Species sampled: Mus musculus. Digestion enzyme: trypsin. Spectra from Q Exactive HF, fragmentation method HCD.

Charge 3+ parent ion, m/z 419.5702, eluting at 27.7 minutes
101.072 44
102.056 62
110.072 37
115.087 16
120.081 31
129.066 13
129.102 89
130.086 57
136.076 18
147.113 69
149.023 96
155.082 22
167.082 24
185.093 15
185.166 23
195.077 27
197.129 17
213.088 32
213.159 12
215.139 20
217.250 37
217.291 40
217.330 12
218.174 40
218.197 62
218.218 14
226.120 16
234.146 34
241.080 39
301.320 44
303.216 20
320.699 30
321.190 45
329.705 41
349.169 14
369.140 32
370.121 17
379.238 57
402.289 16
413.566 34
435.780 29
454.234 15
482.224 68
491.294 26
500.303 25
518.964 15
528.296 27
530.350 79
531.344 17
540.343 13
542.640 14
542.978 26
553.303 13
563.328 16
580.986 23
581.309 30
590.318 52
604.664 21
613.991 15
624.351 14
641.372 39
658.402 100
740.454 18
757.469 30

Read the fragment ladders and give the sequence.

Neutral precursor mass: 1255.689 Da, from m/z 419.5702 at charge 3+.

y series, C-terminal end first, starting from the mass of water plus a proton (19.018):
y1 147.113: +128.095 = K
y2 303.216: +156.103 = R
y3 402.289: +99.073 = V
y4 530.350: +128.061 = Q
y5 658.402: +128.052 = Q
y6 757.469: +99.067 = V
Mass difference, last y ion to MH+: 499.23 = unidentified residues

From these steps alone: <499.23>VQQVRK.

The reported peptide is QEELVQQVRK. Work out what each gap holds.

QEEL accounts for the 499.23 gap (calc. 499.228).
Total: 1255.688 Da calculated, 1255.689 Da from the precursor.

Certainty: 99%
Fragment ions: 101.072 = a1, 102.056 = imm E, 129.102 = y1-18, 130.086 = y1-17, 147.113 = y1, 185.166 = int. LV-28, 213.159 = int. LV, 241.080 = b2-17, 303.216 = y2, 321.190 = y5-17(2+), 329.705 = y5(2+), 369.140 = b3-18, 370.121 = b3-17, 379.238 = y6(2+), 402.289 = y3, 413.566 = prec-18(3+), 435.780 = y7(2+), 482.224 = b4-18, 491.294 = y8-18(2+), 500.303 = y8(2+), 530.350 = y4, 641.372 = y5-17, 658.402 = y5, 740.454 = y6-17, 757.469 = y6